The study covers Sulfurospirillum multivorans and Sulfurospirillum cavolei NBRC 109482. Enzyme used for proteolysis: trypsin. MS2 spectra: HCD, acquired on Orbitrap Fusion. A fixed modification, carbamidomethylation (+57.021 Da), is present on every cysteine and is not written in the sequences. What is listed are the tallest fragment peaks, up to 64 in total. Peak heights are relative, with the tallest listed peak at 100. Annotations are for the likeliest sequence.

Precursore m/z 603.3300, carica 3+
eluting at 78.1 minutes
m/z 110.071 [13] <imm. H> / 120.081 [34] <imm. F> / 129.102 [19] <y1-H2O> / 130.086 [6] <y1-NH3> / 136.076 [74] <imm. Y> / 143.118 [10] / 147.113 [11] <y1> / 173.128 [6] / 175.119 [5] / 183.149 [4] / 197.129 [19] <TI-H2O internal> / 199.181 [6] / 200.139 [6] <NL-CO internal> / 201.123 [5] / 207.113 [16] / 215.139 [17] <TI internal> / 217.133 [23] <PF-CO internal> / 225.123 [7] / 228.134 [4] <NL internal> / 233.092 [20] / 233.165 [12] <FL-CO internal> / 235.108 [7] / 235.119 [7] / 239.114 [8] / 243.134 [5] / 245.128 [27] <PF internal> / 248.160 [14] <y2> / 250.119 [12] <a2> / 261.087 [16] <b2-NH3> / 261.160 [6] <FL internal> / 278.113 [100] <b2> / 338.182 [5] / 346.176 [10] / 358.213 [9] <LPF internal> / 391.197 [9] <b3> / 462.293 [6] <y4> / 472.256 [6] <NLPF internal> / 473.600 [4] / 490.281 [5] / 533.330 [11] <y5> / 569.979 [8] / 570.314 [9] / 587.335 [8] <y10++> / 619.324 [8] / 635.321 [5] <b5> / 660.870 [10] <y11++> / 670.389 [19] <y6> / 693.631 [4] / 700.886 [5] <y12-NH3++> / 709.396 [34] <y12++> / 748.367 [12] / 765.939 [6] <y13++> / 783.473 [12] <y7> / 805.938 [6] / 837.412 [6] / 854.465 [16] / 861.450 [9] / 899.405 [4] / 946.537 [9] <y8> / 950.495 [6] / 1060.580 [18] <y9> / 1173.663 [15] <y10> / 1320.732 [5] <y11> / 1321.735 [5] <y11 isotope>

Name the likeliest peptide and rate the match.
YNLPFLNYIHATITK (99%)
Further peaks fit a co-eluting peptide: ELGITHVEAELLPHQKVEKLEEIMAR/5 at m/z 603.33, with 175.119 -> y1, 243.134 -> b2, 490.281 -> y4, 619.324 -> y5, 748.367 -> y6, 861.450 -> y7, 950.495 -> b9